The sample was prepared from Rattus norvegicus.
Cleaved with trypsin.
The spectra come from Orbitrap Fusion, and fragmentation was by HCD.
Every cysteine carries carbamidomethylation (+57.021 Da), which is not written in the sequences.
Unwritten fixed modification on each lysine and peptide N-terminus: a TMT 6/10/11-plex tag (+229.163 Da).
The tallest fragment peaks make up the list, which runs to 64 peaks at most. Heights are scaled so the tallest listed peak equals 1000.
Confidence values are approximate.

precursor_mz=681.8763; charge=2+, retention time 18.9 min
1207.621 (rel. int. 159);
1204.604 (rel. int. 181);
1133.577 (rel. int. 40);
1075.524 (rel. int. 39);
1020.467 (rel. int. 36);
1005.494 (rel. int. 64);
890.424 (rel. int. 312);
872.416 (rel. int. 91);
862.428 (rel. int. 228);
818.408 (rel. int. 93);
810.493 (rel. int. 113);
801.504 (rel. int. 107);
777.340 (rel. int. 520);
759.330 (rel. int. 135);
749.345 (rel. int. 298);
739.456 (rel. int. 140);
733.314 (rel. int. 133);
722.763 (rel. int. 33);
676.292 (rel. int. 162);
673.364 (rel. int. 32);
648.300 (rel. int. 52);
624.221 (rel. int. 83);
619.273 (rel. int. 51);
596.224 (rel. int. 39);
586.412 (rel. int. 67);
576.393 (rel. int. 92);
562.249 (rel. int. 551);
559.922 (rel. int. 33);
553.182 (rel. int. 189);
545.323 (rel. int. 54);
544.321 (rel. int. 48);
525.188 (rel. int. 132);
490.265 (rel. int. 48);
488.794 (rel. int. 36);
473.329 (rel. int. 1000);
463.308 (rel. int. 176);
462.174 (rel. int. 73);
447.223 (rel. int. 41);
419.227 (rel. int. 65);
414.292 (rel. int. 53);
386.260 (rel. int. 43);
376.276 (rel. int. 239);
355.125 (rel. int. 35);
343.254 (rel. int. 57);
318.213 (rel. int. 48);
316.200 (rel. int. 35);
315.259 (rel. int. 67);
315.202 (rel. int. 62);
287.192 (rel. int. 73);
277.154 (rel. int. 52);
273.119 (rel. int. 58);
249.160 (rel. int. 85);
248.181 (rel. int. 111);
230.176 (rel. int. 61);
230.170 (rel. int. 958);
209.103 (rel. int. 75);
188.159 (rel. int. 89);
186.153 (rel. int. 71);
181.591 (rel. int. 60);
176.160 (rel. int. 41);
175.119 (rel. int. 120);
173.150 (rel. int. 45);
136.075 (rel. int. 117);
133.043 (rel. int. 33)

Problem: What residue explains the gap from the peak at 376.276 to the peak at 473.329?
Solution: The two peaks differ by 97.053; this matches proline (P), residue mass 97.053.

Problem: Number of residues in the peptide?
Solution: 9 residues in total.

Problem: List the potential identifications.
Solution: GCDGGTIPK
Confidence: 99%
Close rivals: nothing close

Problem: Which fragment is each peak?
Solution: {"imm C(cam)": 133.04, "cleaved tag": 230.17, "b1": 287.19, "y1": 376.28, "a2": 419.23, "b2": 447.22, "y2": 473.33, "b3": 562.25, "y3": 586.41, "b4": 619.27, "a5": 648.30, "prec-NH3++": 673.36, "b5": 676.29, "a6": 749.35, "b6-H2O": 759.33, "b6": 777.34, "y6": 801.50, "a7": 862.43, "b7-H2O": 872.42, "b7": 890.42}

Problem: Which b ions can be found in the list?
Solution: b1, b2, b3, b4, b5, b6 and b7.

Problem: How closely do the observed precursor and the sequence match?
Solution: Theoretical m/z = 681.8762, thus error = +0.1 ppm.

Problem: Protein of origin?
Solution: Replication termination factor 2 (Rtf2, Q3T1J8), residues 2 to 10; the same sequence is also encoded elsewhere (other genes: 2).